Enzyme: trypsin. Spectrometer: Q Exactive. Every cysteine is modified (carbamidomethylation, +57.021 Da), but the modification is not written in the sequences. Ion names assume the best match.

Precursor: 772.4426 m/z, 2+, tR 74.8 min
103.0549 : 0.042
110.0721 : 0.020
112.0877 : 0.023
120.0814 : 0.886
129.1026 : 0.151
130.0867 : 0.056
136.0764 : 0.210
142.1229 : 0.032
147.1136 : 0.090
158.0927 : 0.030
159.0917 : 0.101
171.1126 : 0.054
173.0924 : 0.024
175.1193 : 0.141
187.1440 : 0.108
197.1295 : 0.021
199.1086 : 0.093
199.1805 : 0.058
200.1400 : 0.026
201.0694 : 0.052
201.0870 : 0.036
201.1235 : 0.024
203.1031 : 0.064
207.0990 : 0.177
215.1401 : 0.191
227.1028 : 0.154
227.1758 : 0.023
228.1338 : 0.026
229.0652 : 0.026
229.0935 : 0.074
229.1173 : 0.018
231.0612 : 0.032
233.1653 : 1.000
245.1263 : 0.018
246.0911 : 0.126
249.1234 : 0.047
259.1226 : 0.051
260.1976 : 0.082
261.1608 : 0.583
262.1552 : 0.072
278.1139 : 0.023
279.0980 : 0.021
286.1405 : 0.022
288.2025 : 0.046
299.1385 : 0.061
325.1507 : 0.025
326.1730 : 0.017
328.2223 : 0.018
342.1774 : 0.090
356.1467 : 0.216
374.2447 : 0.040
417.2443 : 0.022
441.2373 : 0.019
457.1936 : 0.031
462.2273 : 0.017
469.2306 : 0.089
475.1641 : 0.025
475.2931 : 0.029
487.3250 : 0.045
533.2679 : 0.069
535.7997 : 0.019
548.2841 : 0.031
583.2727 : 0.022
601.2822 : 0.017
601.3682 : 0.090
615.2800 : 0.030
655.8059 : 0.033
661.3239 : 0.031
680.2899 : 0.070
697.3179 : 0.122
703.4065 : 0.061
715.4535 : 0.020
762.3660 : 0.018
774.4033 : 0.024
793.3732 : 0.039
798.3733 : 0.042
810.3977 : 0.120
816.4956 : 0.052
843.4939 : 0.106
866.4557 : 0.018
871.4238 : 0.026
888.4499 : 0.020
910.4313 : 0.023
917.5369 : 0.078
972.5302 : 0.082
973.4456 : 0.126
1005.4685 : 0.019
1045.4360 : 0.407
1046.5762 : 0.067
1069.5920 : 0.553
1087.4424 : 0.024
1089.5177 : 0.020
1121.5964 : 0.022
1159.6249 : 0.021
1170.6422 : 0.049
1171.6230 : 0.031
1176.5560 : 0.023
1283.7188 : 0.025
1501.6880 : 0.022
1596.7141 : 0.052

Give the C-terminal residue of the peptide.
K, that is, lysine.

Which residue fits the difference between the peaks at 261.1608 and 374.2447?
The peaks are 113.0839 apart, matching leucine or isoleucine (L/I) with residue mass 113.0841.

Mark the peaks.
120.0814 = imm(F), 129.1026 = y1-H2O, 130.0867 = y1-NH3, 147.1136 = y1, 171.1126 = internal-TP-CO, 187.1440 = internal-IT-CO, 197.1295 = internal-IT-H2O, 199.1086 = internal-TP, 199.1805 = internal-II-CO, 200.1400 = internal-IN-CO, 215.1401 = internal-IT, 227.1028 = internal-PE, 227.1758 = internal-II, 228.1338 = internal-IN, 229.0935 = internal-NN, 233.1653 = a2, 260.1976 = y2, 261.1608 = b2, 328.2223 = internal-IIT, 342.1774 = internal-INN, 356.1467 = internal-PEE, 374.2447 = b3, 441.2373 = internal-ITPE, 457.1936 = internal-TPEE, 469.2306 = internal-PEEI, 475.2931 = b4, 487.3250 = y4, 583.2727 = internal-PEEIN, 601.3682 = y5, 697.3179 = internal-PEEINN, 843.4939 = y7, 972.5302 = y8, 1069.5920 = y9, 1170.6422 = y10, 1283.7188 = y11

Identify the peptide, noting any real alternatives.
FIITPEEINNILK - 99%

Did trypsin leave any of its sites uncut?
None were missed.